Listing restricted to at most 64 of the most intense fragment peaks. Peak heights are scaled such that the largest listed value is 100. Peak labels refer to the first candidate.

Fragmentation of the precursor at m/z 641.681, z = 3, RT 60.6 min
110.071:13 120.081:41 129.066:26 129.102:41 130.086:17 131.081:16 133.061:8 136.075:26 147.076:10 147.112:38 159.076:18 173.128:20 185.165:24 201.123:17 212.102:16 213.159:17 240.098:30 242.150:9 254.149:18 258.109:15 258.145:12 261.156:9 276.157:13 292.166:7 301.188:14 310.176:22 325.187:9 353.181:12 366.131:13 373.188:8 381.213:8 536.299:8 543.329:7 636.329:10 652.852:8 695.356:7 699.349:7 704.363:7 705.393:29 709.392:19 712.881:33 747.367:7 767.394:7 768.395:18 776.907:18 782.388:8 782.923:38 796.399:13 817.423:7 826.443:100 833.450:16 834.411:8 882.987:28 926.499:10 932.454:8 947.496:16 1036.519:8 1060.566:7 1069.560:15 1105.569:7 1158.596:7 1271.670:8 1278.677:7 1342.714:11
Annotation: y1 at 147.112, y2 at 310.176, y3 at 381.213, y6 at 705.393, y11(2+) at 652.852, y12(2+) at 709.392, y13(2+) at 782.923, y14(2+) at 826.443, y15(2+) at 882.987, y16(2+) at 926.499, b2 at 159.076, b10 at 1105.569, y1-H2O at 129.102, y1-NH3 at 130.086, y2-H2O at 292.166, y2-NH3(2+) at 147.076, b3-H2O at 254.149, a2 at 131.081, internal SL-CO at 173.128, internal SL at 201.123, internal PN at 212.102, internal LPN at 325.187, immonium F at 120.081, immonium Y at 136.075
Top hit: ASLSFLNRSELPNLAYK (prob. 99%)
Elemental formula: C87H139N23O26
Theoretical neutral mass: 1922.0262 Da
Share of listed intensity explained: 53%
From protein: Palmitoyl-protein thioesterase ABHD10, mitochondrial (Abhd10, Q6PE15)
Protein's organism: Mus musculus
Observed mass: 1922.021 Da

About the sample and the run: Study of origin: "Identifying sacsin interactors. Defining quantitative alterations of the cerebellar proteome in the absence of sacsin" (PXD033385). The study covers Homo sapiens and Mus musculus. Experimental condition: strain: C57BL/6; material: cerebellum; genotype: wild type; extract: whole tissue lysate (8 M urea); method: Orbitrap Exploris 480. Digestion enzyme: trypsin. Fragment ions were generated by HCD.